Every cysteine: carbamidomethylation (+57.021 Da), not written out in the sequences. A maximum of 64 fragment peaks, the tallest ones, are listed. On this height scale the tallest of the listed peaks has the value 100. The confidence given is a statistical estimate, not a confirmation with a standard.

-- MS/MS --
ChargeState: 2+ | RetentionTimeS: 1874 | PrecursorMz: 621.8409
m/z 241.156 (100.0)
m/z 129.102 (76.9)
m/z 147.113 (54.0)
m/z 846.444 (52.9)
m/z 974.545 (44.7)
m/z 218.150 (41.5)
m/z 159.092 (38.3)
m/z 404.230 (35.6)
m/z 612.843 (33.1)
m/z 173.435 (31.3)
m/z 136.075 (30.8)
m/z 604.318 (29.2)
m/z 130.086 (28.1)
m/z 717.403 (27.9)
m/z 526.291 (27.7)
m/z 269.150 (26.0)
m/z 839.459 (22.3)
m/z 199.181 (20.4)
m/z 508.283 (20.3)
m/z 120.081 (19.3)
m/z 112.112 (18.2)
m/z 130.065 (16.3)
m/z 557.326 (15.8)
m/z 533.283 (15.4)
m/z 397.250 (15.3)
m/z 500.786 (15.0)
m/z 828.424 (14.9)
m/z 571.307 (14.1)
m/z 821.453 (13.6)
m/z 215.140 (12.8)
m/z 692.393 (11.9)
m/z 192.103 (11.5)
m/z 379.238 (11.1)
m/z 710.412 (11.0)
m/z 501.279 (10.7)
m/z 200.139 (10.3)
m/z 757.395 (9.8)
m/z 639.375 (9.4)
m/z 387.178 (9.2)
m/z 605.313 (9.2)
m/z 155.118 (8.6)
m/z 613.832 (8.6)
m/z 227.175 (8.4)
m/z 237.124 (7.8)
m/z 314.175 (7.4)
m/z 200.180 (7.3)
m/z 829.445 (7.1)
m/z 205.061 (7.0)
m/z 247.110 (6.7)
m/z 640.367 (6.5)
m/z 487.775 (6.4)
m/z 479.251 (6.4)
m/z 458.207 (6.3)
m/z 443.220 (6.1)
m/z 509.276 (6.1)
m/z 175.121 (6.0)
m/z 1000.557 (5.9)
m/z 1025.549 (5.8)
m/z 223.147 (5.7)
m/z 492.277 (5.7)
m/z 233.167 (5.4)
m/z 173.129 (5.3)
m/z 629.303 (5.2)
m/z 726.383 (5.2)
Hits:
* (+26.02)-ELKEIAEWAK (confidence 0.55)
Measured neutral mass: 1241.667 Da
Ion assignments: 241.16 (a2), 129.10 (y1-H2O), 147.11 (y1), 846.44 (y7), 974.55 (y8), 218.15 (y2), 159.09 (imm W), 404.23 (y3), 612.84 (parent-H2O 2+), 604.32 (y5), 130.09 (y1-NH3), 717.40 (y6), 526.29 (b4), 269.15 (b2), 839.46 (b7), 508.28 (b4-H2O), 533.28 (y4), 397.25 (b3), 828.42 (y7-H2O), 821.45 (b7-H2O), 692.39 (b6-H2O), 379.24 (b3-H2O), 710.41 (b6), 200.14 (y2-H2O), 639.38 (b5), 314.18 (internal-EIA), 487.78 (y8 2+), 479.25 (y8-NH3 2+), 458.21 (internal-AEWA), 443.22 (internal-EIAE), 1025.55 (b8)

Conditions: organism=Fusobacterium nucleatum subsp. nucleatum ATCC 23726. The sample: strain: ATCC 23726. The sample was digested using trypsin. MS/MS on Orbitrap Fusion, fragmentation by HCD.